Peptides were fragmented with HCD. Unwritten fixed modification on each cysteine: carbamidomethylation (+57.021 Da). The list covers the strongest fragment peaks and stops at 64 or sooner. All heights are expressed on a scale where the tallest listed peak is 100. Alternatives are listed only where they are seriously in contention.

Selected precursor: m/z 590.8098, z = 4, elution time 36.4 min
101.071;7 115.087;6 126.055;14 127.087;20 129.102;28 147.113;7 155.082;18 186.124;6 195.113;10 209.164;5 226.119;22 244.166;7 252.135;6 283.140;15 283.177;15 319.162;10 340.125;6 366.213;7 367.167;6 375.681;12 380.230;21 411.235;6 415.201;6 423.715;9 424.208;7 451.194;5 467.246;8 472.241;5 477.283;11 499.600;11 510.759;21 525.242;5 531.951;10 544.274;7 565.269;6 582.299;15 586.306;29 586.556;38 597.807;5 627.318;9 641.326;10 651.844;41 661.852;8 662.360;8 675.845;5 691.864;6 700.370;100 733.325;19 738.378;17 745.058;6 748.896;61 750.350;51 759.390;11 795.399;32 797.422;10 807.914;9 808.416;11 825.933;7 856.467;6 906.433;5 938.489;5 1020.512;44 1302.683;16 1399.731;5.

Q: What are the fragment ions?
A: 101.071 = a1 | 127.087 = int. GP-CO | 129.102 = y1-H2O | 147.113 = y1 | 155.082 = int. GP | 186.124 = int. GK | 195.113 = int. PP | 226.119 = int. PQ | 252.135 = int. GPP | 283.140 = b6-NH3++ | 283.177 = int. PGK | 319.162 = y3 | 340.125 = b4-NH3 | 375.681 = b8-NH3++ | 380.230 = int. PPGK | 411.235 = int. KPQG | 423.715 = b9-H2O++ | 424.208 = b9-NH3++ | 467.246 = y14+++ | 472.241 = b10-H2O++ | 477.283 = int. PPPGK | 499.600 = y15+++ | 510.759 = y10++ | 531.951 = y16+++ | 544.274 = y5 | 565.269 = b6-NH3 | 582.299 = b6 | 586.306 = parent-H2O++++ | 586.556 = parent-NH3++++ | 597.807 = b13-H2O++ | 641.326 = y6 | 651.844 = y13++ | 661.852 = b14-H2O++ | 662.360 = b14-H2O++ isotope | 700.370 = y14++ | 738.378 = y7 | 748.896 = y15++ | 750.350 = b8-NH3 | 795.399 = y8 | 797.422 = y16++ | 825.933 = y17++ | 906.433 = y9-NH3 | 938.489 = y19++ | 1020.512 = y10 | 1302.683 = y13 | 1399.731 = y14

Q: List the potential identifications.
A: QGGNKPQGPPPPGKPQGPPPQGDK
Estimated confidence: confident

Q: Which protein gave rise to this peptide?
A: Basic salivary proline-rich protein 2 (PRB2, P02812), residues 84 to 107 (other genes whose proteins hold it: 1).

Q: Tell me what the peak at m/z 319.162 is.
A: m/z 319.162: y3, the last 3 residues (GDK), charge 1+.

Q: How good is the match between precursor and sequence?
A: The deviation from the calculated m/z of 590.8081 is +2.9 ppm.